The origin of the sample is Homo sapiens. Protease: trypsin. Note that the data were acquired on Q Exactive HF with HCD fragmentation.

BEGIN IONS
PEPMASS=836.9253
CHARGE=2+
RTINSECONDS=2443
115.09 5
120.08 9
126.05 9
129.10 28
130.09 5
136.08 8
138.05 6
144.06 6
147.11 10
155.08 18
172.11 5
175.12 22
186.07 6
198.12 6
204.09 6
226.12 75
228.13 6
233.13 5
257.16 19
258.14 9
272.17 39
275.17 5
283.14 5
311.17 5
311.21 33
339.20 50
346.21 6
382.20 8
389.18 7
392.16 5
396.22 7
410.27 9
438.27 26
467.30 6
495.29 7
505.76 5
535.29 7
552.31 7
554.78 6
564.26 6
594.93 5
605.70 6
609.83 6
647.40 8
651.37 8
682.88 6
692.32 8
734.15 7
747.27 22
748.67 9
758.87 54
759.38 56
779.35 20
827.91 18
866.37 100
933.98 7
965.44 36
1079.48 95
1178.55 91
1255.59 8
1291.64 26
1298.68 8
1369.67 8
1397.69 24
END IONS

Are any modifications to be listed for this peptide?
Yes. What should be reported: propionamide on C13.

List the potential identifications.
1. GVPGAIVNVSSQC[Propionamide]SQR (almost certain)

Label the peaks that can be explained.
129.10 -> a2; 155.08 -> int PG; 175.12 -> y1; 226.12 -> int PGA; 311.17 -> b4; 339.20 -> int PGAI; 382.20 -> b5; 438.27 -> int PGAIV; 467.30 -> a6; 495.29 -> b6; 552.31 -> int PGAIVN; 564.26 -> y4; 692.32 -> y5; 758.87 -> y14++; 759.38 -> y14++ isotope; 779.35 -> y6; 827.91 -> precursor-H2O++; 866.37 -> y7; 965.44 -> y8; 1079.48 -> y9; 1178.55 -> y10; 1291.64 -> y11